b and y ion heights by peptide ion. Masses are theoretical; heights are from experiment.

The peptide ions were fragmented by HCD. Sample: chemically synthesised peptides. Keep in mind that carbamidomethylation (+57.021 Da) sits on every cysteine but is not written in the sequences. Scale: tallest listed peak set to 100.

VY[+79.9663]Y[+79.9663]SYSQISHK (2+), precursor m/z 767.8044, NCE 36
[147.113,34%] <y1>
[284.172,38%] <y2>
[343.105,100%] <b2>
[371.204,54%] <y3>
[484.288,8%] <y4>
[586.135,32%] <b3>
[673.167,7%] <b4>
[699.378,45%] <y6>
[862.442,8%] <y7>
[949.474,38%] <y8>
[1192.503,21%] <y9>

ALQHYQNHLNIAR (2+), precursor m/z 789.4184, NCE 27
[175.119,14%] <y1>
[185.128,8%] <b2>
[246.156,19%] <y2>
[313.187,10%] <b3>
[450.246,28%] <b4>
[473.283,20%] <y4>
[564.799,10%] <y9 2+>
[586.367,16%] <y5>
[613.309,29%] <b5>
[633.329,100%] <y10 2+>
[697.358,46%] <y11 2+>
[723.426,14%] <y6>
[741.368,10%] <b6>
[753.900,15%] <y12 2+>
[837.469,26%] <y7>
[855.411,15%] <b7>
[965.528,54%] <y8>
[992.470,9%] <b8>
[1128.591,85%] <y9>
[1265.650,41%] <y10>
[1332.681,8%] <b11>

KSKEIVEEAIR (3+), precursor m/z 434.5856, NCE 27
[175.119,17%] <y1>
[216.134,5%] <b2>
[288.203,10%] <y2>
[293.682,3%] <b5 2+>
[309.166,2%] <y5 2+>
[343.216,8%] <b6 2+>
[358.701,3%] <y6 2+>
[359.240,29%] <y3>
[407.737,3%] <b7 2+>
[472.258,2%] <b8 2+>
[473.272,4%] <b4>
[488.283,54%] <y4>
[543.811,2%] <y9 2+>
[586.356,12%] <b5>
[587.327,15%] <y10 2+>
[617.325,100%] <y5>
[685.424,6%] <b6>
[716.394,19%] <y6>
[814.467,2%] <b7>
[829.478,4%] <y7>
[958.520,6%] <y8>

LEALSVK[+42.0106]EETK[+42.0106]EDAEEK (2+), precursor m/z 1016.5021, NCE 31
[147.113,7%] <y1>
[243.134,87%] <b2>
[276.155,16%] <y2>
[314.171,100%] <b3>
[405.198,5%] <y3>
[476.235,25%] <y4>
[514.287,5%] <b5>
[591.262,26%] <y5>
[720.305,27%] <y6>
[890.410,20%] <y7>
[991.458,25%] <y8>
[1120.500,31%] <y9>
[1249.543,51%] <y10>
[1419.649,39%] <y11>
[1518.717,8%] <y12>
[1605.749,20%] <y13>

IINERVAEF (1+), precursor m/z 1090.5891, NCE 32
[341.218,15%] <b3>
[470.261,15%] <b4>
[621.336,76%] <y5>
[626.362,62%] <b5>
[725.430,14%] <b6>
[750.378,12%] <y6>
[796.468,17%] <b7>
[925.510,100%] <b8>

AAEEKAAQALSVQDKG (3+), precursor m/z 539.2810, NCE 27
[143.081,37%] <b2>
[204.134,10%] <y2>
[272.124,6%] <b3>
[273.648,4%] <y5 2+>
[317.164,5%] <y6 2+>
[319.161,13%] <y3>
[336.172,2%] <b7 2+>
[373.706,9%] <y7 2+>
[400.201,22%] <b8 2+>
[401.167,4%] <b4>
[409.224,1%] <y8 2+>
[435.719,27%] <b9 2+>
[447.220,25%] <y4>
[492.261,4%] <b10 2+>
[529.262,6%] <b5>
[535.777,5%] <b11 2+>
[546.288,29%] <y5>
[600.299,7%] <b6>
[608.338,8%] <y12 2+>
[633.320,100%] <y6>
[671.336,11%] <b7>
[672.859,15%] <y13 2+>
[737.381,51%] <y14 2+>
[746.404,29%] <y7>
[772.899,16%] <y15 2+>
[799.394,18%] <b8>
[817.441,21%] <y8>
[870.432,40%] <b9>
[945.500,2%] <y9>
[983.516,3%] <b10>
[1016.537,3%] <y10>
[1070.548,1%] <b11>
[1087.574,3%] <y11>

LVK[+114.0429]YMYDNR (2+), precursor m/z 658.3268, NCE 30
[175.119,6%] <y1>
[213.160,14%] <b2>
[289.162,44%] <y2>
[404.189,12%] <y3>
[455.298,25%] <b3>
[552.251,44%] <y7 2+>
[567.252,25%] <y4>
[601.785,15%] <y8 2+>
[618.361,2%] <b4>
[698.293,44%] <y5>
[749.401,2%] <b5>
[861.356,100%] <y6>
[1027.492,2%] <b7>
[1103.494,55%] <y7>
[1202.562,4%] <y8>

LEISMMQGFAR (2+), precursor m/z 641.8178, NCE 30
[175.119,6%] <y1>
[243.134,90%] <b2>
[246.156,5%] <y2>
[355.176,2%] <y6 2+>
[356.218,6%] <b3>
[393.224,3%] <y3>
[420.696,3%] <y7 2+>
[443.250,4%] <b4>
[450.246,21%] <y4>
[464.212,2%] <y8 2+>
[520.754,5%] <y9 2+>
[578.305,25%] <y5>
[709.345,43%] <y6>
[840.385,34%] <y7>
[927.418,100%] <y8>
[1040.502,64%] <y9>
[1169.544,8%] <y10>

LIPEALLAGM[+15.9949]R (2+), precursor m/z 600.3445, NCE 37
[175.119,22%] <y1>
[227.175,19%] <b2>
[322.154,2%] <y2>
[379.176,27%] <y3>
[450.213,68%] <y4>
[487.260,42%] <y9 2+>
[524.308,14%] <b5>
[563.297,76%] <y5>
[676.381,46%] <y6>
[747.418,100%] <y7>
[876.461,58%] <y8>
[973.514,49%] <y9>

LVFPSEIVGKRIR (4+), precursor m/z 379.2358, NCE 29
[175.119,5%] <y1>
[213.160,18%] <b2>
[281.196,2%] <y7 3+>
[288.203,1%] <y2>
[315.214,16%] <y5 2+>
[360.228,5%] <b3>
[364.748,41%] <y6 2+>
[385.572,91%] <y10 3+>
[421.290,45%] <y7 2+>
[434.594,15%] <y11 3+>
[457.281,1%] <b4>
[485.811,27%] <y8 2+>
[529.327,89%] <y9 2+>
[577.854,100%] <y10 2+>
[629.421,3%] <y5>
[651.388,3%] <y11 2+>
[673.356,2%] <b6>
[728.489,1%] <y6>

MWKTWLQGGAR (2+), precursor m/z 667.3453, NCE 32
[175.119,9%] <y1>
[303.178,3%] <y3>
[318.127,24%] <b2>
[360.199,12%] <y4>
[446.222,4%] <b3>
[488.258,19%] <y5>
[508.785,33%] <y9 2+>
[547.270,12%] <b4>
[601.342,32%] <y6>
[601.825,9%] <y10 2+>
[733.349,1%] <b5>
[787.421,54%] <y7>
[846.433,3%] <b6>
[888.469,100%] <y8>
[1016.564,46%] <y9>
[1202.643,5%] <y10>